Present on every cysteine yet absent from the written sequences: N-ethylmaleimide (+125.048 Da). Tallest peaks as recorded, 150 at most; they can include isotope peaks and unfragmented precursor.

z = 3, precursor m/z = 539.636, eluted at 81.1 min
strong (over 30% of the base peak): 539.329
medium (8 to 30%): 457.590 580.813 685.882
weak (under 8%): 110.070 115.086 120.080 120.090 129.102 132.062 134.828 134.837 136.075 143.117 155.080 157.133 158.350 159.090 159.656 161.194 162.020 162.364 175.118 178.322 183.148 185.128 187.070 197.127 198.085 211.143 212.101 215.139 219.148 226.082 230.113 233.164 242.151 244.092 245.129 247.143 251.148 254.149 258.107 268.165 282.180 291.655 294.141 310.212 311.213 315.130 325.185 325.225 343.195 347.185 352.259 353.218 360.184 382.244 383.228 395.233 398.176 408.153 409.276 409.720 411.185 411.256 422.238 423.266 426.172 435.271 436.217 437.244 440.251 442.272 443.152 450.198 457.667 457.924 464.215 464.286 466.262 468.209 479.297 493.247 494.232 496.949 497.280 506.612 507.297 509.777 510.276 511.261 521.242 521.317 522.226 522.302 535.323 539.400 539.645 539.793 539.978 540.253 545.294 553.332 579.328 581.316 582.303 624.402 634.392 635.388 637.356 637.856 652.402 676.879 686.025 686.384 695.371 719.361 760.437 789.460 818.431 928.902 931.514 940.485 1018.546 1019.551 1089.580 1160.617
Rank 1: VFPLAASLVHPYFR
Estimated probability: 0.99
Mods: none | Calculated monoisotopic mass: 1615.8875 Da | Backbone bonds with an ion: 11 of 13 | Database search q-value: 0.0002 | Observed mass: 1615.886 Da
Fragment assignments:
110.070,Imm-H
120.080,Imm-F
136.075,Imm-Y
157.133,internal-LA-CO
175.118,y1+
183.148,internal-PL-CO
185.128,internal-LA
211.143,internal-PL
212.101,internal-AAS-H2O
219.148,a2+
230.113,internal-AAS
245.129,internal-FP
247.143,b2+
282.180,internal-PLA
291.655,y4++
343.195,internal-LAAS
353.218,internal-PLAA
360.184,y5++
409.720,y6++
440.251,internal-PLAAS
457.590,y12+++
457.924,y12+++ isotope
466.262,y7++
506.612,y13+++
509.777,y8++
510.276,y8++ isotope
545.294,y9++
553.332,internal-PLAASL
580.813,y10++
581.316,y10++ isotope
582.303,y4+
637.356,y11++
637.856,y11++ isotope
676.879,y12-H2O++
685.882,y12++
686.384,y12++ isotope
719.361,y5+
818.431,y6+
931.514,y7+
1018.546,y8+
1019.551,y8+ isotope
1089.580,y9+
1160.617,y10+

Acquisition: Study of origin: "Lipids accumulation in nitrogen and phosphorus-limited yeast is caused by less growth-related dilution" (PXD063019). Species listed for the study: Yarrowia lipolytica and Rhodotorula toruloides. Recorded for this sample: strain: IFO0880; material: cells; method: label-free data-dependent acquisition, Orbitrap Fusion Lumos. The protein sample was treated with trypsin for digestion. Ion dissociation was performed by HCD.